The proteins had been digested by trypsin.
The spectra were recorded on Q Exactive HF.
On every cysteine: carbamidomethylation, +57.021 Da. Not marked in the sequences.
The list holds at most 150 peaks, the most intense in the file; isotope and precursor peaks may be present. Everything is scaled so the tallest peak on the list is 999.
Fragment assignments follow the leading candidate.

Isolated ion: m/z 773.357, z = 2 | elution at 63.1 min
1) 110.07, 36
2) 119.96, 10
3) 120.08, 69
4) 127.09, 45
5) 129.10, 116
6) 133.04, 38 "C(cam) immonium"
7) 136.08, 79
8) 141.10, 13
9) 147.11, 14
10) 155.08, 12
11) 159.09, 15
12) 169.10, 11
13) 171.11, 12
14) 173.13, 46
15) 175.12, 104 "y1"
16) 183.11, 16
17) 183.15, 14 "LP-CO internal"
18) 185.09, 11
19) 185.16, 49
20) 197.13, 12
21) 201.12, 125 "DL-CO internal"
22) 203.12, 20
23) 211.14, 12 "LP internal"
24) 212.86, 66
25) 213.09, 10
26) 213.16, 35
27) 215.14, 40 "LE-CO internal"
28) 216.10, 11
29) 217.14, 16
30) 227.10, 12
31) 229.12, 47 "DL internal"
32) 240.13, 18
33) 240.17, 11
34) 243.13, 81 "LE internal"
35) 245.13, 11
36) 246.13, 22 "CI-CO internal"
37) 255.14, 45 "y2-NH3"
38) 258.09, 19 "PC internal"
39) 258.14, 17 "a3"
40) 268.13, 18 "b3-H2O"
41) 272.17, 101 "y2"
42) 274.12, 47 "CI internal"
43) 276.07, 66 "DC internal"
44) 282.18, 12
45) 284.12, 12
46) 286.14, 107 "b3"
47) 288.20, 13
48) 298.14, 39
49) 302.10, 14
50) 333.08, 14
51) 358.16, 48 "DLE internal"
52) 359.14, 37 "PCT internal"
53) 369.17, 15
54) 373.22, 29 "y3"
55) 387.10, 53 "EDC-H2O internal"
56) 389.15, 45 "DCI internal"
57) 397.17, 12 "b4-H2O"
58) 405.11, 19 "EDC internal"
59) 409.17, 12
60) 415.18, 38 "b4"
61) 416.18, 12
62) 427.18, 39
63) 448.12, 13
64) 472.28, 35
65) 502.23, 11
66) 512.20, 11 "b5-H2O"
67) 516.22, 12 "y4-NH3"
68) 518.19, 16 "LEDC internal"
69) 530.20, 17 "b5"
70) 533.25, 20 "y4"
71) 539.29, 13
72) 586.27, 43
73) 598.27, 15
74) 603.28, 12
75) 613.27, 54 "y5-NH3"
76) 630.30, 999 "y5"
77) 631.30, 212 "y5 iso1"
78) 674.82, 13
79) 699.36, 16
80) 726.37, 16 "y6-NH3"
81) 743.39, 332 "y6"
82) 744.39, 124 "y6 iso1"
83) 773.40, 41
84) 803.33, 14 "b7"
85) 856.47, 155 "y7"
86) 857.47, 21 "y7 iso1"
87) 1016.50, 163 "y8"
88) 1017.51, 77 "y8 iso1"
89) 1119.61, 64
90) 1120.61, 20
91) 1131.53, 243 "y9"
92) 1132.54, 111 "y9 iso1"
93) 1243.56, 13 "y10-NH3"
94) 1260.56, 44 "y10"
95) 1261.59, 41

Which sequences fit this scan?
GDLEDCILPCTPR
ID confidence: very strong
Lower-ranked matches: none close

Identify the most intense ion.
The peak at m/z 630.30 is assigned to y5, which represents the last 5 residues (PCTPR), charge 1+.

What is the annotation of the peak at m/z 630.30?
The signal at m/z 630.30 is annotated y5: the last 5 residues (PCTPR), charge 1+.